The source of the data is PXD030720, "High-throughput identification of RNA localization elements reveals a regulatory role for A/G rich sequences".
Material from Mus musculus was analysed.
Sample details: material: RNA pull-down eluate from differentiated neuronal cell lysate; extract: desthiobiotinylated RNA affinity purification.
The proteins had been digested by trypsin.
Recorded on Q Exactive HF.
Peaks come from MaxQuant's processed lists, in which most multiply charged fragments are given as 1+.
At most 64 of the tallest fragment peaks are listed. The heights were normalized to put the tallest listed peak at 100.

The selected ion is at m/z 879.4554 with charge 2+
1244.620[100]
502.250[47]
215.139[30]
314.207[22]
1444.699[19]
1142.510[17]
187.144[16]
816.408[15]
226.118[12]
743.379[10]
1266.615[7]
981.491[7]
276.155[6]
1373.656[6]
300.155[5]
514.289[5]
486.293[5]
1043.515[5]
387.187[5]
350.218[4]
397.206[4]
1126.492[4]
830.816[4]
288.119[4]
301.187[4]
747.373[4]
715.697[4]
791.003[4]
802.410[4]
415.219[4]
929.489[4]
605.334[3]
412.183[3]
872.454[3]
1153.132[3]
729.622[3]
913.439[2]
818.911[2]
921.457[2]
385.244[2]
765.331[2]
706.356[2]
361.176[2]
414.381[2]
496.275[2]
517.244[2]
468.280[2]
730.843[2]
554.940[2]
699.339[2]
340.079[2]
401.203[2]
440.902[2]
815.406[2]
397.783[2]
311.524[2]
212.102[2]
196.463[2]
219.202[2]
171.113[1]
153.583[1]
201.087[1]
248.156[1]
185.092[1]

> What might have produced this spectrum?
TLVAEPSMLGSGIPEEK, probability 99%

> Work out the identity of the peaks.
276.16 (y2) | 502.25 (y4) | 816.41 (y8) | 929.49 (y9) | 1244.62 (y12) | 1373.66 (y13) | 1444.70 (y14) | 215.14 (b2) | 314.21 (b3) | 385.24 (b4) | 514.29 (b5) | 387.19 (y3-H2O) | 1043.52 (y10-NH3) | 496.28 (b5-H2O) | 187.14 (a2) | 486.29 (a5) | 171.11 (internal VA) | 185.09 (internal PS) | 201.09 (internal AE) | 300.16 (internal VAE) | 397.21 (internal VAEP)

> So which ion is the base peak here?
The ion y12 accounts for m/z 1244.620: the last 12 residues (PSMLGSGIPEEK), charge 1+.